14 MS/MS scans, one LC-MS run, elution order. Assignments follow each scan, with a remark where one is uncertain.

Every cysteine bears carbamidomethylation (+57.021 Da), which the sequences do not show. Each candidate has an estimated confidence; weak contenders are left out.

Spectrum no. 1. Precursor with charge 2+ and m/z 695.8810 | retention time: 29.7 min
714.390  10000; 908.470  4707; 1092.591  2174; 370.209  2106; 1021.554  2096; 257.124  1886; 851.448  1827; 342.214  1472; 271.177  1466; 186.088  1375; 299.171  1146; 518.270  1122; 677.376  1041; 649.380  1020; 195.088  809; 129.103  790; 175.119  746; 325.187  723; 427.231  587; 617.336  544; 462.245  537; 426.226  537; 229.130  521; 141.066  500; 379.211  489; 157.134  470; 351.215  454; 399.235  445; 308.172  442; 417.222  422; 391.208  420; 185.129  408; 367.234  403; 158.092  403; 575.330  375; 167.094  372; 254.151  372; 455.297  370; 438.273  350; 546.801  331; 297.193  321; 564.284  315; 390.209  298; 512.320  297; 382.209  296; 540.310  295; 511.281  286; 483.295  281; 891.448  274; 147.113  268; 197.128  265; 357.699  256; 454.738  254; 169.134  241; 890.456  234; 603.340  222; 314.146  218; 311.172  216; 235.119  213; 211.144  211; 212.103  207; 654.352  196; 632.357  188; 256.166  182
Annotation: 175.12 = y1, 390.21 = y4, 518.27 = y6, 617.34 = y7, 714.39 = y8, 357.70 = y8^2, 851.45 = y9, 426.23 = y9^2, 908.47 = y10, 454.74 = y10^2, 1021.55 = y11, 511.28 = y11^2, 1092.59 = y12, 546.80 = y12^2, 603.34 = y13^2, 186.09 = b3, 299.17 = b4, 370.21 = b5, 483.30 = b6, 540.31 = b7, 677.38 = b8, 229.13 = y2-NH3, 417.22 = y9-H2O^2, 890.46 = y10-H2O, 891.45 = y10-NH3, 158.09 = a3, 271.18 = a4, 342.21 = a5, 455.30 = a6, 512.32 = a7, 649.38 = a8, 157.13 = int(AI-CO), 167.09 = int(GH-CO), 169.13 = int(PV-CO), 185.13 = int(AI), 195.09 = int(GH), 197.13 = int(PV), 235.12 = int(HP), 254.15 = int(PVG), 256.17 = int(AIA), 308.17 = int(LGH), 325.19 = int(PVGA), 379.21 = int(ALGH), 391.21 = int(GHPV)
Rank 1: GGAIALGHPVGASGAR, probability 99%

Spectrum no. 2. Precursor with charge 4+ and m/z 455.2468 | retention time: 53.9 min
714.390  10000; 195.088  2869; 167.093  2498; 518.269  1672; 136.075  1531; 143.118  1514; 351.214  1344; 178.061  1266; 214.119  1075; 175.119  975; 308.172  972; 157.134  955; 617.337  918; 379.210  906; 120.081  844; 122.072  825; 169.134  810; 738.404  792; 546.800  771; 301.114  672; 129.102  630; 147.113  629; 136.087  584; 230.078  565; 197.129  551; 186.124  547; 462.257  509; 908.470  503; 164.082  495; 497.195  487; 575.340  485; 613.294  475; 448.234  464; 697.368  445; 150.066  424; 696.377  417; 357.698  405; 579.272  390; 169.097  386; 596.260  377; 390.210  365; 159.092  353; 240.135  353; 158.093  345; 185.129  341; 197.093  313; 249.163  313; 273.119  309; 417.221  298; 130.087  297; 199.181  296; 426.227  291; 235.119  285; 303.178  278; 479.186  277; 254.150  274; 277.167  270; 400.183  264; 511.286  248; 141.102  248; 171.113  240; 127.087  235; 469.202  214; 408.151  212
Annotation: 175.12 = y1, 303.18 = y3, 390.21 = y4, 518.27 = y6, 617.34 = y7, 714.39 = y8, 357.70 = y8^2, 426.23 = y9^2, 908.47 = y10, 511.29 = y11^2, 546.80 = y12^2, 214.12 = b2, 613.29 = b7, 158.09 = y1-NH3, 696.38 = y8-H2O, 697.37 = y8-NH3, 417.22 = y9-H2O^2, 197.09 = b2-NH3, 186.12 = a2, 143.12 = int(LG-CO), 157.13 = int(AI-CO), 167.09 = int(GH-CO), 169.13 = int(PV-CO), 171.11 = int(LG), 185.13 = int(AI), 195.09 = int(GH), 197.13 = int(PV), 230.08 = int(N[Deamidated]GG), 235.12 = int(HP), 254.15 = int(PVG), 273.12 = int(GASG), 301.11 = int(N[Deamidated]GGA), 308.17 = int(LGH), 379.21 = int(ALGH)
Rank 1: VNVN[Deamidated]GGAIALGHPVGASGAR, probability 80%

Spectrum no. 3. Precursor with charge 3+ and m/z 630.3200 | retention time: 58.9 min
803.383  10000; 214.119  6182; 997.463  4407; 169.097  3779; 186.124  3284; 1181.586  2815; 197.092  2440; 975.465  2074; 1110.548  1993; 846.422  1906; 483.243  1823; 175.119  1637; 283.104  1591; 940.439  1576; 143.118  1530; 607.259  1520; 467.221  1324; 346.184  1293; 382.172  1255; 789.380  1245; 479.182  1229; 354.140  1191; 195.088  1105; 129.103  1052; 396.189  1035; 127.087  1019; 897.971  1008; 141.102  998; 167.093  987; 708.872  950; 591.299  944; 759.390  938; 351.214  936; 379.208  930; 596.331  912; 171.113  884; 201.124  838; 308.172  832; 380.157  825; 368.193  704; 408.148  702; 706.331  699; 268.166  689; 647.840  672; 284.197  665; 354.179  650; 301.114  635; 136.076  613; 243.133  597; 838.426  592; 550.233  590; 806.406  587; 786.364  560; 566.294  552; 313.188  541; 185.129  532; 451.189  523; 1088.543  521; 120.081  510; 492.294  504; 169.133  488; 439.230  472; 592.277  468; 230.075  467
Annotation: 175.12 = y1, 550.23 = y5, 607.26 = y6, 706.33 = y7, 803.38 = y8, 940.44 = y9, 997.46 = y10, 1110.55 = y11, 1181.59 = y12, 591.30 = y12^2, 647.84 = y13^2, 838.43 = y18^2, 214.12 = b2, 313.19 = b3, 467.22 = b5, 786.36 = y8-NH3, 197.09 = b2-NH3, 186.12 = a2, 439.23 = a5, 143.12 = int(LG-CO), 167.09 = int(GH-CO), 171.11 = int(LG), 185.13 = int(AI), 195.09 = int(GH), 283.10 = int(N[Ammonia-loss]GGA), 308.17 = int(LGH), 379.21 = int(ALGH)
Rank 1: VNVN[Ammonia-loss]GGAIALGHPVGCSGAR, probability 70%

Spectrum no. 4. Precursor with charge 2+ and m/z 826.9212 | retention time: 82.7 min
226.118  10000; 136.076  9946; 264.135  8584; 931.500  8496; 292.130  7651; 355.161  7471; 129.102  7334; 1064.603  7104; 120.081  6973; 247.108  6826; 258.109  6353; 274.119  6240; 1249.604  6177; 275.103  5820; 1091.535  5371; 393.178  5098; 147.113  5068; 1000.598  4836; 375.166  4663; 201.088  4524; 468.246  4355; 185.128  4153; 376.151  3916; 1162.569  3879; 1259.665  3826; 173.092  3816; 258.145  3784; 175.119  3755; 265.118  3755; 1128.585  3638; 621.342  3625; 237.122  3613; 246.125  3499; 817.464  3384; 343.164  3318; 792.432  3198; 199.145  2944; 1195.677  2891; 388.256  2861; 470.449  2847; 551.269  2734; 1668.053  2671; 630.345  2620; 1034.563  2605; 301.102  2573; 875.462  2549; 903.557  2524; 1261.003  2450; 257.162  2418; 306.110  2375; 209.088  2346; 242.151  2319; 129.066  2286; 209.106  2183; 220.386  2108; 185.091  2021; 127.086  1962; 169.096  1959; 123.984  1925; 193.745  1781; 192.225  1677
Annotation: 147.11 = y1, 388.26 = y3, 792.43 = y7, 1034.56 = y9, 1259.67 = y11, 630.35 = y11^2, 292.13 = b2, 393.18 = b3, 129.10 = y1-H2O, 257.16 = y2-H2O, 258.15 = y2-NH3, 1195.68 = y11-CH4SO, 621.34 = y11-H2O^2, 274.12 = b2-H2O, 275.10 = b2-NH3, 375.17 = b3-H2O, 376.15 = b3-NH3, 264.14 = a2, 306.11 = int(SAM[Oxidation]), 355.16 = int(PQE), 468.25 = int(PQEI), 136.08 = Y immonium
Rank 1: QYTPQEISAM[Oxidation]VLQK with an M+1 precursor, probability 90%

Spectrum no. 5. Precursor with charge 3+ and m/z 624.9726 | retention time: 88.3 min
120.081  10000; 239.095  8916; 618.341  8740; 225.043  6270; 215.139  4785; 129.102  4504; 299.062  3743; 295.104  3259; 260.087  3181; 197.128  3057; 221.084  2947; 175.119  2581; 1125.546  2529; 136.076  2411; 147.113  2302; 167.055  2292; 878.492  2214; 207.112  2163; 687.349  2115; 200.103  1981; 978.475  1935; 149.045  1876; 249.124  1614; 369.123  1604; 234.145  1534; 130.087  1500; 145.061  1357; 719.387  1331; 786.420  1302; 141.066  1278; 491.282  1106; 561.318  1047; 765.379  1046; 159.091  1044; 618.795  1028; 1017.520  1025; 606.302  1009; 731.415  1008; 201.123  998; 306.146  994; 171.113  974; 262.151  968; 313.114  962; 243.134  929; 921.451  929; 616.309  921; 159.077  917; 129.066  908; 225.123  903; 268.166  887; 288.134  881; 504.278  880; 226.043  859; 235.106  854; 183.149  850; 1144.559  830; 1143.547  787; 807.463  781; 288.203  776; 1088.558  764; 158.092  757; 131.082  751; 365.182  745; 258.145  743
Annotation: 147.11 = y1, 234.15 = y2, 491.28 = y4, 719.39 = y6, 921.45 = y8, 978.48 = y9, 1125.55 = y10, 243.13 = b2, 129.10 = y1-H2O, 130.09 = y1-NH3, 618.80 = y11-NH3^2, 225.12 = b2-H2O, 215.14 = a2, 260.09 = int(GSD), 288.13 = int(ASF-H2O), 306.15 = int(ASF), 120.08 = F immonium
Rank 1: ELASFAQFGSDLDKESK with an M+1 precursor, probability 99%

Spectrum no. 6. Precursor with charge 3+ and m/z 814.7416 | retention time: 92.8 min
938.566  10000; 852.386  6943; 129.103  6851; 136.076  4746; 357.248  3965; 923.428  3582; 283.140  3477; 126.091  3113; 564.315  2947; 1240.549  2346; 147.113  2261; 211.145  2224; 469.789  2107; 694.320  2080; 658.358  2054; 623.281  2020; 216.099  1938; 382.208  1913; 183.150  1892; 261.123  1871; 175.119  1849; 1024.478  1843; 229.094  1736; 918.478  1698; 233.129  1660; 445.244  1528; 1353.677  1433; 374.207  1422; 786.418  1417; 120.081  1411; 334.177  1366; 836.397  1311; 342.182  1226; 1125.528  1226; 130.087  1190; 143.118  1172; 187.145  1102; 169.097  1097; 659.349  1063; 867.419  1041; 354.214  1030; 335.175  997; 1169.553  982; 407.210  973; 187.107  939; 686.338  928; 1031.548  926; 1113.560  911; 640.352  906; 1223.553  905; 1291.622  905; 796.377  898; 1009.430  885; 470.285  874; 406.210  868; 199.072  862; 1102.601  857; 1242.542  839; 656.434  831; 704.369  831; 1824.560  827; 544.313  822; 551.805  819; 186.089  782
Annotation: 175.12 = y1, 407.21 = y3, 623.28 = y5, 694.32 = y6, 852.39 = y8, 923.43 = y9, 1024.48 = y10, 1125.53 = y11, 1240.55 = y12, 658.36 = b6, 918.48 = b8, 1031.55 = b9, 1102.60 = b10, 551.81 = b10^2, 640.35 = b6-H2O, 786.42 = b15-H2O^2, 374.21 = int(PYL), 445.24 = int(PYLA), 544.31 = int(PYLAV), 136.08 = Y immonium
Rank 1: ATKPLM[Oxidation]PYLAVN[Deamidated]TTAGTASEMTR with an M+1 precursor, probability 90%

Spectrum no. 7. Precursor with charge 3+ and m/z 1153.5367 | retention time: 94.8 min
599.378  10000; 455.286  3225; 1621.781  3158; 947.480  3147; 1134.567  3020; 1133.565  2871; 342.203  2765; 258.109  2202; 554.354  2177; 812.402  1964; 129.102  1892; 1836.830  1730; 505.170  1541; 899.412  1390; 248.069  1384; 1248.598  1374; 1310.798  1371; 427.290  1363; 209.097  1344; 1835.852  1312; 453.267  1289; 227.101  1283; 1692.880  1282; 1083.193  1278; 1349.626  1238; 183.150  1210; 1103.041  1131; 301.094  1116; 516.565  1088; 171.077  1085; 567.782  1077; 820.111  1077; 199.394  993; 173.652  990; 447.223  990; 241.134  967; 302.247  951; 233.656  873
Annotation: 947.48 = y8, 1133.57 = y9, 1248.60 = y10, 1621.78 = y13, 248.07 = b2, 1835.85 = b18, 129.10 = y1-H2O, 505.17 = b5-H2O, 1134.57 = y9 isotope
Rank 1: SCTSSSTILSAHTSLCAAPIYDWGTEEQKQK with an M+2 precursor, probability 60%

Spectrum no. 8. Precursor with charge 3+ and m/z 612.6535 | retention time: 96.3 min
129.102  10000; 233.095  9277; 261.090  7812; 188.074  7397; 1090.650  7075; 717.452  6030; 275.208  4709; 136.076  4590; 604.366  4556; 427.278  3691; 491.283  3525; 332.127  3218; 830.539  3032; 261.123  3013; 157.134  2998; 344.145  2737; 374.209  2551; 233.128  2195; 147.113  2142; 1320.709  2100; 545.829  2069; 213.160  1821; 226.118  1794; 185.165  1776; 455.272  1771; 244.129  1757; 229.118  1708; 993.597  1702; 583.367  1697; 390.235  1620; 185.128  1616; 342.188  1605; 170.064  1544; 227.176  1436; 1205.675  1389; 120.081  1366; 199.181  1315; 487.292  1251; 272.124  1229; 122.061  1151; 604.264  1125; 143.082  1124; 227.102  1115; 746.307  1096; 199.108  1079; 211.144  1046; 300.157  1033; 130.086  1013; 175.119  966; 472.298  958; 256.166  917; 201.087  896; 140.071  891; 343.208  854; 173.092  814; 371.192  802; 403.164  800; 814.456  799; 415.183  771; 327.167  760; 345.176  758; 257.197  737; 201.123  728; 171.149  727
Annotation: 147.11 = y1, 275.21 = y2, 390.24 = y3, 491.28 = y4, 604.37 = y5, 717.45 = y6, 830.54 = y7, 993.60 = y8, 1090.65 = y9, 545.83 = y9^2, 1205.68 = y10, 1320.71 = y11, 261.09 = b2, 332.13 = b3, 403.16 = b4, 746.31 = b7, 129.10 = y1-H2O, 130.09 = y1-NH3, 257.20 = y2-H2O, 233.10 = a2, 143.08 = int(AA), 157.13 = int(AL-CO), 173.09 = int(EA-CO), 185.13 = int(AL), 199.18 = int(IL-CO), 201.09 = int(EA), 201.12 = int(LD-CO), 227.18 = int(IL), 229.12 = int(LD), 233.13 = int(PY-CO), 244.13 = int(DK), 256.17 = int(AAL), 261.12 = int(PY), 272.12 = int(EAA), 300.16 = int(ALD), 327.17 = int(TDK-H2O), 344.15 = int(LDD), 345.18 = int(TDK), 371.19 = int(AALD), 374.21 = int(PYI), 415.18 = int(ALDD), 487.29 = int(PYIL), 136.08 = Y immonium
Rank 1: MEAALDDPYILITDKK, probability 75%

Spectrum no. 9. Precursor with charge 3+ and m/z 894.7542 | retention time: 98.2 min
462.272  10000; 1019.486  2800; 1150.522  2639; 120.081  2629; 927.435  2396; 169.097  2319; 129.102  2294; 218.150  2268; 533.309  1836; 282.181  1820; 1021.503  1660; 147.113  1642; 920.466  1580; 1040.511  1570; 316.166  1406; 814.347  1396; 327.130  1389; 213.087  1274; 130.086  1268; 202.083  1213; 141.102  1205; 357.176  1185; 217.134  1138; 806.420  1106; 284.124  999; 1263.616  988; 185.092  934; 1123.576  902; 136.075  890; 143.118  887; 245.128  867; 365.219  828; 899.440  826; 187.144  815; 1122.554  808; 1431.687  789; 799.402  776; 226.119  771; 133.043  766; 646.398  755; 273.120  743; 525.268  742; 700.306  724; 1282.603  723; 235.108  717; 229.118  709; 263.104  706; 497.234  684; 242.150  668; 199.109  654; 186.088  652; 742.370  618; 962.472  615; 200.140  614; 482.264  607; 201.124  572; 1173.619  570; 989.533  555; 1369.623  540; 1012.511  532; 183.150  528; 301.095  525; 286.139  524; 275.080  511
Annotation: 147.11 = y1, 218.15 = y2, 365.22 = y3, 462.27 = y4, 533.31 = y5, 646.40 = y6, 806.42 = y7, 920.47 = y8, 1122.55 = y10, 1282.60 = y11, 1369.62 = y12, 263.10 = b2, 700.31 = b6, 814.35 = b7, 927.44 = b8, 1040.51 = b9, 129.10 = y1-H2O, 130.09 = y1-NH3, 200.14 = y2-H2O, 201.12 = y2-NH3, 235.11 = a2, 899.44 = a8, 141.10 = int(AP-CO), 169.10 = int(AP), 186.09 = int(NA), 202.08 = int(NS), 217.13 = int(PF-CO), 245.13 = int(PF), 273.12 = int(SNA), 275.08 = int(NC), 282.18 = int(LAP), 316.17 = int(APF), 120.08 = F immonium, 133.04 = C(cam) immonium
Rank 1: FDVNSHNIISNASCTTNCLAPFAK with an M+1 precursor, probability 95%

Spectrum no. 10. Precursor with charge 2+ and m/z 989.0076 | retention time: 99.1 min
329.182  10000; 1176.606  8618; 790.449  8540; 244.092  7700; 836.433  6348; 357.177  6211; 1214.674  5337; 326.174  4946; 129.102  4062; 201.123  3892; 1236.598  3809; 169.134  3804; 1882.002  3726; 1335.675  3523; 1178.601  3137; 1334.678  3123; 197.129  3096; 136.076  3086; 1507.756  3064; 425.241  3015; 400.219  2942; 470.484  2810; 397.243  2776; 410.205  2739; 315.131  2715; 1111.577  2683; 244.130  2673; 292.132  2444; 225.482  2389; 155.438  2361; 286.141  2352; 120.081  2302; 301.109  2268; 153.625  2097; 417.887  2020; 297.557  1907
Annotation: 836.43 = y8, 1176.61 = y12, 1334.68 = y14, 244.09 = b3, 357.18 = b4, 129.10 = y1-H2O, 329.18 = a4, 244.13 = int(SGV), 286.14 = int(GDI), 292.13 = int(GFS), 120.08 = F immonium, 1335.68 = y14 isotope
Rank 1: AGDIIATGTPSGVGMGFSPIK with an M+1 precursor, probability 90%

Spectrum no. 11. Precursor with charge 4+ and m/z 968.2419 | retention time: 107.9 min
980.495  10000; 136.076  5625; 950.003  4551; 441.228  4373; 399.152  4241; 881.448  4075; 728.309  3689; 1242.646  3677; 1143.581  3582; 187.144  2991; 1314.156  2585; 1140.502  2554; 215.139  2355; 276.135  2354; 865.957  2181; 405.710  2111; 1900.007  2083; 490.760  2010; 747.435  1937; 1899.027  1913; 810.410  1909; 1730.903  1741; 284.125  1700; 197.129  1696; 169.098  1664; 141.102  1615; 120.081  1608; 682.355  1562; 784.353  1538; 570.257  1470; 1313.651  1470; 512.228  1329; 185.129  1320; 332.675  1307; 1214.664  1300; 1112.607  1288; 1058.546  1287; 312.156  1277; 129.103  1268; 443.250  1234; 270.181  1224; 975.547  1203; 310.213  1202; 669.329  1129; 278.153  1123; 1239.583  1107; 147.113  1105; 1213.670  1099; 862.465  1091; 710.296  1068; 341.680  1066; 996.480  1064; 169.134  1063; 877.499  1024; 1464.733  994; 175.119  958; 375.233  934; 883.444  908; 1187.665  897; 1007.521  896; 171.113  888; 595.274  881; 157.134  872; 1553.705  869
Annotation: 175.12 = y1, 375.23 = y3, 747.44 = y7, 862.47 = y8, 975.55 = y9, 1112.61 = y10, 1730.90 = y16, 865.96 = y16^2, 950.00 = y18^2, 1007.52 = y19^2, 1313.65 = y25^2, 682.36 = b7, 341.68 = b7^2, 810.41 = b8, 405.71 = b8^2, 881.45 = b9, 441.23 = b9^2, 490.76 = b10^2, 1143.58 = b11, 1242.65 = b12, 332.68 = b7-H2O^2, 141.10 = int(PA-CO), 169.10 = int(PA), 169.13 = int(VP-CO), 171.11 = int(AV), 187.14 = int(IT-CO), 197.13 = int(VP), 215.14 = int(IT), 284.13 = int(PAD), 399.15 = int(PADD), 120.08 = F immonium, 136.08 = Y immonium, 1314.16 = y25^2 isotope
Rank 1: HGSITSVQAVYVPADDLTDPAPATTFTHLDATTVLSR with an M+2 precursor, probability 90%

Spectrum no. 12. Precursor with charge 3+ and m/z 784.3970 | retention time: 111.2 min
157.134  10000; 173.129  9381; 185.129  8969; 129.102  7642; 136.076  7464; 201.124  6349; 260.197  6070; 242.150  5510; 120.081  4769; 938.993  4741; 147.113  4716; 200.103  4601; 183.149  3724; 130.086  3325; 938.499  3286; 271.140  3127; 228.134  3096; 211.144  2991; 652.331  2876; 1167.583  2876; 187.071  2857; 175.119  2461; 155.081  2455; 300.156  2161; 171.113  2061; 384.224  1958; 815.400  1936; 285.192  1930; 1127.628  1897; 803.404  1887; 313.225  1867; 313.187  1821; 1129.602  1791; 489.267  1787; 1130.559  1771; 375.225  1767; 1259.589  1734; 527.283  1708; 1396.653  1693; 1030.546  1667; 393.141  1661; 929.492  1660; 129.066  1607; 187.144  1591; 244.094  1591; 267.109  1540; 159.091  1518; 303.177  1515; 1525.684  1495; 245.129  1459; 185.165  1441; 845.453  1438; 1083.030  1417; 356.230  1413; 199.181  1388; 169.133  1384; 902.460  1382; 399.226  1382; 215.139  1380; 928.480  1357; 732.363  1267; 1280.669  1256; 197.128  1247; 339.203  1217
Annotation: 147.11 = y1, 260.20 = y2, 375.23 = y3, 489.27 = y4, 652.33 = y5, 815.40 = y6, 928.48 = y7, 1259.59 = y10, 1396.65 = y11, 1525.68 = y12, 1083.03 = y19^2, 185.13 = b2, 242.15 = b3, 313.19 = b4, 384.22 = b5, 129.10 = y1-H2O, 130.09 = y1-NH3, 157.13 = a2, 285.19 = a4, 356.23 = a5, 200.10 = int(AGA), 271.14 = int(AGAA), 300.16 = int(ALD), 393.14 = int(YND), 399.23 = int(ALDV), 136.08 = Y immonium
Rank 1: IAGAALDVIEHESDLYYNDLK with an M+2 precursor, probability 99%

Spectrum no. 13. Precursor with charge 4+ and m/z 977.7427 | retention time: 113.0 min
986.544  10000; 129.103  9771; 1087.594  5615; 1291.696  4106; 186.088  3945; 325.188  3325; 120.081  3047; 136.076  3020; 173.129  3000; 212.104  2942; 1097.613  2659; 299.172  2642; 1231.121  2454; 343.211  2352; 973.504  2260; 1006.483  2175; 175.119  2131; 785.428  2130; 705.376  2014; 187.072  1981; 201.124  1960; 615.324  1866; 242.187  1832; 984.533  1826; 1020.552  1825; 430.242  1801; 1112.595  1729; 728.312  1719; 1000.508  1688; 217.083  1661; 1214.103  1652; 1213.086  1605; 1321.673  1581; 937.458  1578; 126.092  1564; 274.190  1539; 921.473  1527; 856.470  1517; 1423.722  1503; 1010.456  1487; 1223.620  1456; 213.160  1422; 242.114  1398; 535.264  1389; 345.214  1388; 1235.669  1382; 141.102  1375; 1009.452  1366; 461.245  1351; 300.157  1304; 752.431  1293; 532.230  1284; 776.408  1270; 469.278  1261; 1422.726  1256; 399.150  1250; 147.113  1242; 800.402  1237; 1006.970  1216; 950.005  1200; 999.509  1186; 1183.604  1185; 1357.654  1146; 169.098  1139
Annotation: 175.12 = y1, 1009.45 = y9, 937.46 = y18^2, 1213.09 = y23^2, 187.07 = b2, 300.16 = b3, 752.43 = b7, 120.08 = F immonium, 1010.46 = y9 isotope
Rank 1: DALKPNLVQTLEGTPAFVHGGPFANIAHGCNSIMATR with an M+3 precursor, probability 30%; DALKPNLVQ[Deamidated]TLEGTPAFVHGGPFANIAHGCNSIMATR with an M+2 precursor, probability 20%; DALKPNLVQTLEGTPAFVHGGPFAN[Deamidated]IAHGCNSIMATR with an M+2 precursor, probability 5%
The extra dalton could be deamidation or an isotope peak.

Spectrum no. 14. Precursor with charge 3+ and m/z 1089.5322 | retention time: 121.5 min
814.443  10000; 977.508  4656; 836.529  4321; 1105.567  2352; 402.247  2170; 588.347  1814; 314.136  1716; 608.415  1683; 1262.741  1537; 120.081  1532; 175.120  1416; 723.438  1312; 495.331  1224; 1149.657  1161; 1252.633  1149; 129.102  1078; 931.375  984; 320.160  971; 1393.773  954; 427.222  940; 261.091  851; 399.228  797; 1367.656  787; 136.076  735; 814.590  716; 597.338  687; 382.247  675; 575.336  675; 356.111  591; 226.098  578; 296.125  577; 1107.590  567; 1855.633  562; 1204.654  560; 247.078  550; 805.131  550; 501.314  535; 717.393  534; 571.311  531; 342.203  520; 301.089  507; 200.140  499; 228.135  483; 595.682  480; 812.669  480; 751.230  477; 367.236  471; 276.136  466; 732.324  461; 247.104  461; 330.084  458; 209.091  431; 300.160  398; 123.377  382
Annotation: 175.12 = y1, 402.25 = y3, 501.31 = y4, 588.35 = y5, 717.39 = y6, 814.44 = y7, 977.51 = y8, 1105.57 = y9, 1252.63 = y10, 1367.66 = y11, 382.25 = b4, 495.33 = b5, 608.42 = b6, 723.44 = b7, 836.53 = b8, 1149.66 = b11, 575.34 = b11^2, 1262.74 = b12, 1393.77 = b13, 200.14 = int(NI-CO), 228.14 = int(NI), 261.09 = int(ME), 276.14 = int(FQ), 296.13 = int(PTD-H2O), 314.14 = int(PTD), 342.20 = int(LID), 367.24 = int(GPVL), 427.22 = int(DIPT), 120.08 = F immonium, 136.08 = Y immonium
Rank 1: KGPVLIDIPTDIMEEDMDFQYPESVNIR with an M+2 precursor, probability 99%

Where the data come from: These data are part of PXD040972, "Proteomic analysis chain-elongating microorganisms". Conditions of this sample: organism: Clostridium kluyveri-dominated enrichment culture; material: cell pellet; medium: mineral medium. The protein sample was treated with trypsin for digestion. Precursors were fragmented using HCD; instrument: Q Exactive.